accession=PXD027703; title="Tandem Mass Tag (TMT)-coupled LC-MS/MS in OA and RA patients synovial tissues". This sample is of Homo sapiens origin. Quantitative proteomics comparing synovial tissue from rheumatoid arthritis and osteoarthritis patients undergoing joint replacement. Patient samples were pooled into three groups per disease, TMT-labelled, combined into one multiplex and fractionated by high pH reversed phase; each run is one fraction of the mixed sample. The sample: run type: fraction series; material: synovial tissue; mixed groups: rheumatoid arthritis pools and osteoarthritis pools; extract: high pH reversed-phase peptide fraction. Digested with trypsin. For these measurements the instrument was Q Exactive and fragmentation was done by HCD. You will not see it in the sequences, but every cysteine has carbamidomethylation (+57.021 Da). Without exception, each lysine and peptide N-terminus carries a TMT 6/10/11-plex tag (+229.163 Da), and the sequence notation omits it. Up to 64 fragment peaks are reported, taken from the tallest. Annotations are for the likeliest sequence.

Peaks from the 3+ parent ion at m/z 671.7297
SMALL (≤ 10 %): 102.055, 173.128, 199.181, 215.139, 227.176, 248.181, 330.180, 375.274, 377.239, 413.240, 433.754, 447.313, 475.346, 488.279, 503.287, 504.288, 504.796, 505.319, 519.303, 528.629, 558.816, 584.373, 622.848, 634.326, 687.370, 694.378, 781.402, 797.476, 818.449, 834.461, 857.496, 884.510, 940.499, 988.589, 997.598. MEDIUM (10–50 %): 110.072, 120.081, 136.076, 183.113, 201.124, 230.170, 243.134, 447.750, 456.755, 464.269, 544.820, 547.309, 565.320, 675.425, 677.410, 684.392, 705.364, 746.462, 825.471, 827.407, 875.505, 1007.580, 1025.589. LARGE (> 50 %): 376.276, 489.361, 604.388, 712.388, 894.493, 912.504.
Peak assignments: immonium E = 102.055; immonium F = 120.081; int(LS-CO) = 173.128; int(LS-H2O) = 183.113; int(LL-CO) = 199.181; int(LS) = 201.124; int(LE-CO) = 215.139; int(LL) = 227.176; cleaved tag = 230.170; int(LE) = 243.134; y1 = 376.276; b1 = 377.239; b2 = 464.269; y2 = 489.361; b3-H2O = 547.309; b3 = 565.320; y3 = 604.388; y4 = 675.425; a4 = 684.392; b4-H2O = 694.378; b4 = 712.388; y5 = 746.462; a5 = 797.476; b5 = 825.471; y6-H2O = 857.496; y6 = 875.505; a6 = 884.510; b6-H2O = 894.493; b6 = 912.504; y7 = 988.589; a7 = 997.598; b7-H2O = 1007.580; b7 = 1025.589
Possible sequences:
1. FSTFLSLLEAADLK (confident, 99%)
Molecular formula: C89[13C]8H155N17[15N]2O26 | Calculated mass: 2012.1600 Da | Bonds covered: 13 of 13 | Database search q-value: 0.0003 | Source protein: Periostin (POSTN, Q15063) | Protein positions: 509-522 | Species: Homo sapiens | Precursor neutral mass: 2012.167 Da | Stretches of unproven order: none